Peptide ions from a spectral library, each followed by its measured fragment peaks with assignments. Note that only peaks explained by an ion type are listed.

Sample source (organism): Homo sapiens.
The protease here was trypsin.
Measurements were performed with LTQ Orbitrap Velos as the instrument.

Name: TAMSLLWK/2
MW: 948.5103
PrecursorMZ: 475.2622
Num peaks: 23
74.061 47 a1
84.082 12 imm K-17
86.097 57 imm L/I
104.053 29 imm M
129.102 16 y1-18
130.086 6 y1-17
145.097 100 a2
147.113 14 y1
159.092 26 imm W
173.092 34 b2
173.129 2 SL-28 internal
201.070 2 MS-18 internal
201.124 11 SL internal
219.079 6 MS internal
300.169 6 LW internal
314.153 22 MSL-18 internal
314.207 5 SLL internal
316.168 8 y2-17
332.163 13 MSL internal
333.193 33 y2
446.276 9 y3
646.392 10 y5
777.431 6 y6
Reliability: high